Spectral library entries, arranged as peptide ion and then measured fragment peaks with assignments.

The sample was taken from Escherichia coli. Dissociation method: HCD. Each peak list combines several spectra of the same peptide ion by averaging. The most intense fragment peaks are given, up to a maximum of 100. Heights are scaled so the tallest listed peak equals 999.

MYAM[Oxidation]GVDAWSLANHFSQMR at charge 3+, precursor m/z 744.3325
(104.053, 176) M immonium
(110.072, 147) H immonium
(120.081, 269) F immonium
(129.102, 103)
(130.065, 48)
(136.076, 231) Y immonium
(138.055, 169)
(155.081, 44)
(159.092, 103) W immonium
(175.119, 170) y(1)
(202.053, 74)
(207.113, 60)
(219.080, 102) int AM[Oxidation]
(222.095, 181)
(267.116, 999) a(2)
(272.124, 50) int GVD
(276.101, 54) int AM[Oxidation]G
(292.130, 106)
(295.111, 342) b(2)
(303.449, 258)
(304.133, 54) int M[Oxidation]GV
(306.159, 47) y(2)
(343.161, 55) int GVDA
(347.174, 66)
(349.184, 88)
(361.149, 141)
(366.148, 265) b(3)
(379.161, 86)
(382.142, 45) int YAM[Oxidation]
(460.218, 123) y(7)^2
(513.185, 54) b(4)
(521.251, 140) y(4)
(552.277, 52) y(9)^2
(595.789, 95) y(10)^2
(624.965, 54)
(666.320, 365)
(668.319, 189) y(5)
(688.828, 107) y(11)^2
(722.998, 63) p-64^3
(724.346, 152) y(12)^2
(725.339, 61)
(765.388, 173)
(781.860, 253) y(13)^2
(805.377, 151) y(6)
(831.393, 70) y(14)^2
(851.394, 78) y(15)-17^2
(859.908, 365) y(15)^2
(901.422, 102) y(16)-64^2
(919.420, 212) y(7)
(933.426, 132) y(16)^2
(936.945, 138) y(17)-64^2
(955.462, 166)
(968.942, 181) y(17)^2
(990.473, 471)
(991.458, 113)
(1012.483, 781)
(1103.553, 204) y(9)
(1104.542, 69) y(9) isotope
(1111.548, 166)
(1190.574, 268) y(10)
(1376.646, 105) y(11)
Estimated confidence: 99%

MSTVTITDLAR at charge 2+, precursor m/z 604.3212
(84.045, 195)
(84.081, 93)
(86.097, 858) L/I immonium
(101.071, 121)
(102.055, 92)
(104.053, 447) M immonium
(110.072, 311)
(120.081, 983)
(124.452, 52)
(124.460, 72)
(124.470, 115)
(124.481, 243)
(124.491, 275)
(124.501, 263)
(124.509, 304)
(124.517, 157)
(124.527, 233)
(124.541, 83)
(129.066, 71)
(129.102, 103)
(130.086, 56)
(133.043, 139)
(136.076, 111)
(141.066, 41)
(146.063, 133)
(147.113, 89)
(155.081, 83)
(155.118, 98)
(157.097, 48)
(157.133, 90)
(158.092, 38) y(1)-17
(159.076, 35)
(159.091, 113)
(167.081, 36)
(171.076, 77)
(171.113, 49)
(173.128, 303)
(175.119, 350) y(1)
(176.107, 147)
(183.113, 91)
(183.149, 48)
(185.092, 45)
(187.144, 135)
(189.087, 38)
(191.085, 196) a(2)
(191.118, 105)
(198.087, 34)
(201.069, 135) b(2)-18
(219.080, 147) b(2)
(221.128, 114)
(223.107, 279)
(224.102, 77)
(226.118, 30)
(231.098, 40)
(231.113, 176)
(233.095, 40)
(233.164, 69)
(246.156, 34) y(2)
(249.123, 70)
(251.102, 350)
(270.144, 63)
(273.134, 125)
(274.120, 54)
(284.106, 202)
(284.124, 169)
(284.160, 46) int TVT-18
(301.780, 187)
(302.116, 562) b(3)-18
(302.134, 91)
(302.170, 32) int TVT
(320.127, 92) b(3)
(359.239, 256) y(3)
(360.155, 107)
(371.191, 36)
(373.190, 39)
(398.171, 140)
(401.184, 73) b(4)-18
(419.224, 99)
(474.267, 90) y(4)
(486.280, 31) y(9)-18^2
(496.757, 43)
(503.264, 67)
(553.273, 189)
(575.314, 453) y(5)
(600.316, 143)
(662.325, 96)
(688.398, 306) y(6)
(697.369, 307)
(700.342, 205)
(749.357, 238)
(789.446, 999) y(7)
(831.379, 158)
(888.515, 230) y(8)
(895.453, 46)
(928.507, 62)
(960.423, 149)
(989.561, 150) y(9)
(996.423, 32)
(1061.468, 34)
(1076.594, 119) y(10)
Estimated confidence: 99%

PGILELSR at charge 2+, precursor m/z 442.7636
(101.071, 34)
(102.055, 44) E immonium
(104.053, 22)
(110.071, 90)
(112.087, 54) R-17 immonium
(115.087, 35)
(116.071, 34)
(120.081, 187)
(127.087, 170) a(2)
(129.102, 153)
(130.087, 58)
(136.076, 128)
(143.118, 112) int GI-28
(147.113, 77)
(155.081, 999) b(2)
(157.134, 318)
(158.092, 99) y(1)-17
(159.092, 24)
(169.134, 35)
(171.113, 80) int GI
(173.129, 37) int LS-28
(175.119, 418) y(1)
(183.113, 30) int LS-18
(183.149, 29)
(185.128, 84)
(185.165, 92)
(187.144, 65)
(197.129, 43)
(199.180, 186) int IL-28
(201.123, 45) int LS
(213.160, 37)
(215.139, 75)
(227.176, 87) int IL
(240.171, 98) a(3)
(245.125, 108) y(2)-17
(255.145, 28)
(262.151, 67) y(2)
(268.165, 284) b(3)
(284.197, 55) int GIL
(300.156, 136)
(353.255, 37)
(358.209, 67) y(3)-17
(375.235, 214) y(3)
(413.240, 80) int GILE
(425.250, 111)
(486.267, 39) y(4)-18
(504.278, 346) y(4)
(599.350, 23) y(5)-18
(600.339, 27) y(5)-17
(617.362, 676) y(5)
(656.409, 125)
(730.446, 225) y(6)
(769.465, 43)
(787.467, 862) y(7)
Estimated confidence: 99%